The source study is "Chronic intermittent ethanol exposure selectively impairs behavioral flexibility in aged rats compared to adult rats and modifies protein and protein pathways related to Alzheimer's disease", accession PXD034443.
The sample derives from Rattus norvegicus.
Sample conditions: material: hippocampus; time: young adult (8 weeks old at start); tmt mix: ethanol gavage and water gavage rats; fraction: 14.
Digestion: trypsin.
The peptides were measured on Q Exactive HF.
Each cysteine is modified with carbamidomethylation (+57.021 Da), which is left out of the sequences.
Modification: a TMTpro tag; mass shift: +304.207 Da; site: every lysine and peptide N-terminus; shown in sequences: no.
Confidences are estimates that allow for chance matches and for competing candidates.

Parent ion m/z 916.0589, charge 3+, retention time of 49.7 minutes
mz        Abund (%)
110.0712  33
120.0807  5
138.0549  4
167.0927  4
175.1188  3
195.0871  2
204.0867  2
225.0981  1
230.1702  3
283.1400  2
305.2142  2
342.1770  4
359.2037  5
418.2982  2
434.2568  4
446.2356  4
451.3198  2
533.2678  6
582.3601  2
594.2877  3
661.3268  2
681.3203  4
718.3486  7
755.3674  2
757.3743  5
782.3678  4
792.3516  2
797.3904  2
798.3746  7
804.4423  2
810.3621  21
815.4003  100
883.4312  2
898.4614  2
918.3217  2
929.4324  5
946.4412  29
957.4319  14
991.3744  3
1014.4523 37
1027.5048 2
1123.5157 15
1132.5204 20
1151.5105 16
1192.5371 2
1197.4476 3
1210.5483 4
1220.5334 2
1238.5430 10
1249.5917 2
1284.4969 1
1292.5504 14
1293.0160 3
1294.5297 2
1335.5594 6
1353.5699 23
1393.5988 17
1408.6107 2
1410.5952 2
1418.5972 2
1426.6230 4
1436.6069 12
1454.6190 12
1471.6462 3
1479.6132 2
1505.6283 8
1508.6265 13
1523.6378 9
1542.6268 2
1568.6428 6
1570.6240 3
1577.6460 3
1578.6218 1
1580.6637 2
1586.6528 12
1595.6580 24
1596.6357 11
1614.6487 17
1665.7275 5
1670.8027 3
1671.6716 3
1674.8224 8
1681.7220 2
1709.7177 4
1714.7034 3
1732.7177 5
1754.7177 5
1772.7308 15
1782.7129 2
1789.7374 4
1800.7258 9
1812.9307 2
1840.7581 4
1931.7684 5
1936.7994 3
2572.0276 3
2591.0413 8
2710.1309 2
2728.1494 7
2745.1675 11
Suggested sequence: ECSEFGHSDTCWMPGQSSPSR 99%
Formula: C107[13C]7H169N31[15N]2O40S3
Calculated monoisotopic mass: 2745.1542 Da
Precursor error: +0.2 ppm
Bonds covered: 19 of 20
Taxon: Rattus norvegicus
Order not fixed by the main ion series: P19-S20
Interpreted peaks: 110.0712: Imm-H, 120.0807: Imm-F, 167.0927: internal GH-CO, 175.1188: y(1), 195.0871: internal GH, 225.0981: internal HS, 283.1400: internal PGQ, 305.2142: intact tag, 342.1770: y(3)-NH3, 359.2037: y(3), 434.2568: b(1), 446.2356: y(4), 533.2678: y(5), 594.2877: b(2), 661.3268: y(6), 681.3203: b(3), 718.3486: y(7), 782.3678: a(4), 792.3516: b(4)-H2O, 797.3904: y(8)-H2O, 798.3746: y(8)-NH3, 810.3621: b(4), 815.4003: y(8), 929.4324: a(5), 946.4412: y(9), 957.4319: b(5), 1014.4523: b(6), 1123.5157: a(7), 1132.5204: y(10), 1151.5105: b(7), 1210.5483: a(8), 1220.5334: b(8)-H2O, 1238.5430: b(8), 1292.5504: y(11), 1335.5594: b(9)-H2O, 1353.5699: b(9), 1393.5988: y(12), 1426.6230: a(10), 1436.6069: b(10)-H2O, 1454.6190: b(10), 1508.6265: y(13), 1577.6460: y(14)-H2O, 1578.6218: y(14)-NH3, 1586.6528: a(11), 1595.6580: y(14), 1596.6357: b(11)-H2O, 1614.6487: b(11), 1714.7034: y(15)-H2O, 1732.7177: y(15), 1772.7308: a(12), 1782.7129: b(12)-H2O, 1789.7374: y(16), 1800.7258: b(12), 1931.7684: b(13), 1936.7994: y(17)